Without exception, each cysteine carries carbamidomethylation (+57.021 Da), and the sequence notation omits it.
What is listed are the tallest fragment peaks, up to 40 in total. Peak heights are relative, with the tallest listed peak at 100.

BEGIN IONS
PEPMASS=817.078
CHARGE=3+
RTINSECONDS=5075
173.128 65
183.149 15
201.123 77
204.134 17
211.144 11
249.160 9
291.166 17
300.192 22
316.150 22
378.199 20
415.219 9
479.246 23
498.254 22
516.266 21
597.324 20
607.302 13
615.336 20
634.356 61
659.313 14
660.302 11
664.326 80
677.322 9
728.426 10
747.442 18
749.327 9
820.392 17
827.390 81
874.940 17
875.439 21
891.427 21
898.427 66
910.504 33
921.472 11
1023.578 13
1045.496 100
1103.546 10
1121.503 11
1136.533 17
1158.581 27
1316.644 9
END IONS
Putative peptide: SIVTDVLSGFNGTIFAYGQTSSGK - 0.99
Theoretical neutral mass: 2448.2173 Da
Cleavages seen: 16 of 23
From protein: Kinesin-like protein (PSYICH_LOCUS12063, A0A9P0D776)
Residues: 75-98
Protein's organism: Psylliodes chrysocephalus
Order not shown by the fragments: S1-I2, T4-D5, S8-N11, G12-T13, G23-K24
Ions assigned: y10+ at 1045.496, y8+ at 827.390, y7+ at 664.326, b2+ at 201.123, y9+ at 898.427, a2+ at 173.128, y11+ at 1158.581, y5+ at 479.246, internal VTD at 316.150, b3+ at 300.192, b5-H2O+ at 498.254, b5+ at 516.266, b6-H2O+ at 597.324, b6+ at 615.336, y4+ at 378.199, y2+ at 204.134, y3+ at 291.166, y6+ at 607.302, b7+ at 728.426, y13+ at 1316.644, internal VTDV at 415.219

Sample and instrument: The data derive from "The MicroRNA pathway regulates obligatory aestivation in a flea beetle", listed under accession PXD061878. Biological source: Psylliodes chrysocephalus. Sample conditions: material: whole body, adult females (pool of 4). The digesting enzyme was trypsin. MS instrument: Q Exactive | fragmentation: HCD.